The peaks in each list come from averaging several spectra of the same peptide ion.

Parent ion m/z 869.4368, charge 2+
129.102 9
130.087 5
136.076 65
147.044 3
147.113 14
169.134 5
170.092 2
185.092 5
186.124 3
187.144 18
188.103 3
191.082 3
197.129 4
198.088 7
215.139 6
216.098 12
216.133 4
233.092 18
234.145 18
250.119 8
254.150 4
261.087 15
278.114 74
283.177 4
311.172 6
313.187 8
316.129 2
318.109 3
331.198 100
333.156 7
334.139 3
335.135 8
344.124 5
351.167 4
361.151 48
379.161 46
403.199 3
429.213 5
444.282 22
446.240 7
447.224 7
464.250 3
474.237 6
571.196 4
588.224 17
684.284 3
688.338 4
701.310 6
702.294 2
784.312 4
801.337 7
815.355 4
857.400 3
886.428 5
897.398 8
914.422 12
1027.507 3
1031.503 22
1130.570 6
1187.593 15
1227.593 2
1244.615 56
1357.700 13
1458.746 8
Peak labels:
147.113	y1 +K
234.145	y2 +S
331.198	y3 +P
444.282	y4 +I
278.114	b2 +YN
379.161	b3 +T
129.102	y1-H2O
130.087	y1-NH3
216.133	y2-H2O
313.187	y3-H2O
261.087	b2-NH3
361.151	b3-H2O
474.237	b4-H2O
688.338	b7-NH3
250.119	a2
351.167	a3
185.092	internal PS
187.144	internal TL-CO
188.103	internal NT-CO
197.129	internal TL-H2O
198.088	internal NT-H2O
215.139	internal TL
216.098	internal NT
136.076	imm. Y
First choice: YNTLGGVCLNVGCIPSK
Conf.: good, 90%
Modified residues: none | Elemental formula: C75H124N20O23S2 | Monoisotopic mass: 1736.8590 Da | Share of listed intensity explained: 63% | From protein: Dihydrolipoyl dehydrogenase (lpdA, P0A9P0) | Location: 38-54 | Species: Escherichia coli | Order not shown by the fragments: Y1-N2, L4-C13

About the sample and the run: Organism of origin: Escherichia coli. Acquired with HCD fragmentation.